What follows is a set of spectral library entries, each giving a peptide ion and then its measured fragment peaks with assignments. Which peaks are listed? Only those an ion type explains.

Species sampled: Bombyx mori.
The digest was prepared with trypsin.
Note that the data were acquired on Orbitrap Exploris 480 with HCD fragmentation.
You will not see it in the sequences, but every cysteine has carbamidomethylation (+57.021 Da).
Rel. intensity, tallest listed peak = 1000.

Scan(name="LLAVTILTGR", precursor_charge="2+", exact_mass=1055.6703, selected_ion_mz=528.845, data=[(112.09, 53, "R-NH3 immonium"), (158.09, 122, "y1-NH3+"), (175.12, 357, "y1+"), (199.18, 715, "a2+"), (227.18, 602, "b2+"), (272.16, 37, "internal AVT"), (298.21, 270, "b3+"), (316.17, 38, "y3-NH3+"), (333.19, 87, "y3+"), (446.27, 197, "y4+"), (559.36, 196, "y5+"), (759.48, 356, "y7+"), (830.51, 1000, "y8+"), (943.61, 101, "y9+")])
Certainty: 99%

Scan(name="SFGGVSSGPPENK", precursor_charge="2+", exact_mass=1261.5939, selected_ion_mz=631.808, data=[(147.11, 132, "y1+"), (155.08, 29, "internal GP"), (205.10, 28, "internal FG"), (207.11, 1000, "a2+"), (214.12, 35, "internal GGV"), (235.11, 187, "b2+"), (244.13, 45, "y2-NH3+"), (261.16, 118, "y2+"), (262.12, 26, "internal FGG"), (274.12, 27, "b3-H2O+"), (292.13, 74, "b3+"), (301.15, 38, "internal GGVS"), (321.16, 34, "a4+"), (324.16, 44, "internal PPE"), (331.14, 36, "b4-H2O+"), (349.15, 131, "b4+"), (381.18, 23, "internal GPPE"), (420.23, 80, "a5+"), (438.20, 31, "internal PPEN"), (448.23, 31, "b5+"), (487.25, 78, "y4+"), (566.30, 27, "y5-H2O+"), (567.28, 59, "y5-NH3+"), (584.31, 322, "y5+"), (641.33, 210, "y6+"), (728.36, 177, "y7+"), (797.39, 32, "y8-H2O+"), (815.40, 470, "y8+"), (914.46, 60, "y9+"), (971.49, 78, "y10+"), (1028.51, 380, "y11+")])
Certainty: 99%

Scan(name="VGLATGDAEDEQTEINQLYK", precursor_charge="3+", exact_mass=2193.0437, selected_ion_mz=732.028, data=[(157.10, 254, "b2+"), (242.15, 295, "internal GLA"), (244.09, 386, "internal GDA"), (270.18, 625, "b3+"), (274.10, 212, "internal TGD"), (310.18, 740, "y2+"), (313.23, 218, "a4+"), (341.22, 259, "b4+"), (345.14, 219, "internal ATGD"), (356.20, 433, "internal INQ"), (423.26, 342, "y3+"), (424.26, 280, "b5-H2O+"), (551.33, 207, "y4+"), (614.32, 231, "b7+"), (665.37, 888, "y5+"), (667.35, 198, "b8-H2O+"), (685.36, 174, "b8+"), (778.45, 961, "y6+"), (814.40, 205, "b9+"), (907.50, 742, "y7+"), (929.43, 409, "b10+"), (991.53, 229, "y8-NH3+"), (1008.54, 1000, "y8+"), (1119.58, 236, "y9-NH3+")])
Certainty: 99%

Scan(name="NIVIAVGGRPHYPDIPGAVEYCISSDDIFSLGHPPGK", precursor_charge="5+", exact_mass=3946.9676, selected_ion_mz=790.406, data=[(274.12, 74, "internal CI"), (301.19, 160, "y3+"), (318.09, 53, "internal SDD"), (324.10, 173, "internal YC"), (325.19, 72, "internal PGAV"), (327.21, 289, "b3+"), (380.23, 62, "y4-H2O+"), (398.24, 1000, "y4+"), (405.13, 119, "internal SSDD"), (440.29, 75, "b4+"), (454.23, 130, "internal PGAVE"), (511.33, 74, "b5+"), (592.32, 151, "y6+"), (639.36, 54, "b12++"), (688.39, 52, "y7-NH3+"), (705.41, 89, "y7+"), (728.86, 193, "y14++"), (745.41, 168, "b14++"), (785.41, 134, "y15++"), (792.44, 294, "y8+"), (801.95, 252, "b15++"), (865.42, 127, "y16++"), (878.99, 156, "b17++"), (879.49, 193, "b17++ iso1"), (914.51, 330, "b18++"), (939.51, 274, "y9+"), (946.95, 89, "y17++"), (964.04, 105, "b19++"), (964.54, 137, "b19++ iso1"), (1028.56, 171, "b20++"), (1114.65, 47, "b11+"), (1167.62, 57, "y11+"), (1277.72, 154, "b12+"), (1282.65, 48, "y12+"), (1369.68, 76, "y13+"), (1456.72, 187, "y14+"), (1489.79, 54, "b14+"), (1490.81, 55, "b14+ iso1"), (1602.89, 91, "b15+")])
Certainty: 99%

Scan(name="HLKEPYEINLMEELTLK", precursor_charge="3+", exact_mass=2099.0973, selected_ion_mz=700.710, data=[(197.13, 120, "internal LT-H2O"), (200.14, 292, "internal IN-CO"), (215.14, 147, "internal LT"), (223.16, 326, "a2+"), (228.14, 319, "internal IN"), (233.13, 307, "internal PY-CO"), (251.15, 473, "b2+"), (260.20, 191, "y2+"), (261.13, 142, "internal PY"), (303.18, 125, "b5++"), (361.25, 312, "y3+"), (384.71, 181, "b6++"), (390.17, 128, "internal EPY"), (449.23, 467, "b7++"), (474.33, 215, "y4+"), (490.28, 280, "b4-H2O+"), (503.22, 100, "internal LMEE"), (505.77, 251, "b8++"), (508.29, 219, "b4+"), (554.28, 153, "b9-NH3++"), (562.79, 176, "b9++"), (603.37, 276, "y5+"), (619.33, 264, "b10++"), (714.41, 99, "y6-H2O+"), (732.42, 683, "y6+"), (768.41, 124, "b6+"), (863.46, 1000, "y7+"), (879.44, 99, "b7-H2O+"), (897.45, 423, "b7+"), (976.54, 459, "y8+"), (1010.53, 121, "b8+"), (1073.56, 122, "y9-NH3+"), (1090.59, 687, "y9+"), (1124.58, 155, "b9+"), (1203.68, 162, "y10+")])
Certainty: 99%

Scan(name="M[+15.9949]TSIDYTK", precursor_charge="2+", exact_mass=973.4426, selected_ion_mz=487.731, data=[(104.05, 189, "M immonium"), (129.10, 1000, "y1-H2O+"), (130.09, 466, "y1-NH3+"), (136.08, 603, "Y immonium"), (147.11, 867, "y1+"), (221.10, 151, "a2+"), (248.16, 272, "y2+"), (249.09, 132, "b2+"), (411.23, 277, "y3+"), (526.25, 443, "y4+"), (639.34, 210, "y5+"), (726.37, 444, "y6+")])
Certainty: 99%